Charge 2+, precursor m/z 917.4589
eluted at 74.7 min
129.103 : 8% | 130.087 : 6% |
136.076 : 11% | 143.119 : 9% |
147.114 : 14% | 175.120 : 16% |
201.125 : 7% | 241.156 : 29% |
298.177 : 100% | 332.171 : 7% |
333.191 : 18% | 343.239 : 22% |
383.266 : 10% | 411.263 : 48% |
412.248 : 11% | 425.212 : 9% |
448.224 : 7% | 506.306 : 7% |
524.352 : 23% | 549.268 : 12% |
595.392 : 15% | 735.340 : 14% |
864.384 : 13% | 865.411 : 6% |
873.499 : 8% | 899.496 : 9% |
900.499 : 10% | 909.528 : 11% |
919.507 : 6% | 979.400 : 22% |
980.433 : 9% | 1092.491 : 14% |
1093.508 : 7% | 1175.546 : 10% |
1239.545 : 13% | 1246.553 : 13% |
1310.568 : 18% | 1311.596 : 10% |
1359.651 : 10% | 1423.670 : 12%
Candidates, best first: {"(fo)-VLGILAM(ox)IDEGETDWK": "90%"}
Theoretical neutral mass: 1832.8866 Da; Mass error: +9.1 ppm; Intensity explained: 67%; Backbone bonds with an ion: 13 of 15; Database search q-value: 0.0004; Neutral mass: 1832.903 Da; Order not shown by the fragments: V1-L2, G11-E12
Ion assignments: [(147.11, "y1"), (333.19, "y2"), (448.22, "y3"), (549.27, "y4"), (735.34, "y6"), (864.38, "y7"), (979.40, "y8"), (1092.49, "y9"), (1239.55, "y10"), (1310.57, "y11"), (1423.67, "y12"), (241.16, "b2"), (298.18, "b3"), (411.26, "b4"), (524.35, "b5"), (595.39, "b6"), (129.10, "y1-H2O"), (130.09, "y1-NH3"), (1359.65, "y12-CH4SO"), (383.27, "a4")]

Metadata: Species sampled: Homo sapiens. Recorded for this sample: material: kidney biopsy, formalin-fixed paraffin-embedded; clinical group: focal segmental glomerulosclerosis (children). The enzyme used for digestion was trypsin. The instrument in this experiment was Q Exactive HF; ions were fragmented by HCD.